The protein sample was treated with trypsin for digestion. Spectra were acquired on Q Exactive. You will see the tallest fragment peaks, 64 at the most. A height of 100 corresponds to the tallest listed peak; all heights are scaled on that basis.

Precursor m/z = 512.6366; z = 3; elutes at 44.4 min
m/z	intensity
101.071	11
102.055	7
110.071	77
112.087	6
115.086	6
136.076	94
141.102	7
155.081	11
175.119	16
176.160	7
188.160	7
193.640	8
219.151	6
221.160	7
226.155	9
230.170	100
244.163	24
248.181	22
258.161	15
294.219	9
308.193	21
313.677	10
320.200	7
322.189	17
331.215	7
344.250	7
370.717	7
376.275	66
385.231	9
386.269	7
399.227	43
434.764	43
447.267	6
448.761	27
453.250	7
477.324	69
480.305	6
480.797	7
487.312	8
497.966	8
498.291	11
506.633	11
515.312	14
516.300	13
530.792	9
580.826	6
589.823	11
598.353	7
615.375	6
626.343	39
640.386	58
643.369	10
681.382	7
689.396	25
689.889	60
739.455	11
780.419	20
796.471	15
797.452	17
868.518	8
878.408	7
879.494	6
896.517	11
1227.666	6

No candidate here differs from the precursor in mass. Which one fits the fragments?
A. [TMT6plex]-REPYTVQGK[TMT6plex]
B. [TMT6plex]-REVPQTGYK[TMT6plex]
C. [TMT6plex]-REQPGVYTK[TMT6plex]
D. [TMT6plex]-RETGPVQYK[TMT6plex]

Chosen: C ([TMT6plex]-REQPGVYTK[TMT6plex]). Tally of matched b and y ions: 6 for A, 6 for B, 18 for C and 6 for D.

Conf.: very strong
Ion assignments:
ion	m/z
y1	376.28
y2	477.32
y3	640.39
y4	739.46
y5	796.47
y6^2+	447.27
b1	386.27
b1^2+	193.64
b2	515.31
b2^2+	258.16
b3	643.37
b3^2+	322.19
b4^2+	370.72
b5	797.45
b5^2+	399.23
b6	896.52
b6^2+	448.76
b8^2+	580.83
b2-NH3	498.29
b3-NH3	626.34
b3-NH3^2+	313.68
b5-NH3	780.42
b6-NH3	879.49
a2	487.31
a3	615.38
a6	868.52
precursor-H2O^3+	506.63
internal PG	155.08
immonium Q	101.07
immonium E	102.06
immonium R-NH3	112.09
immonium Y	136.08
cleaved tag	230.17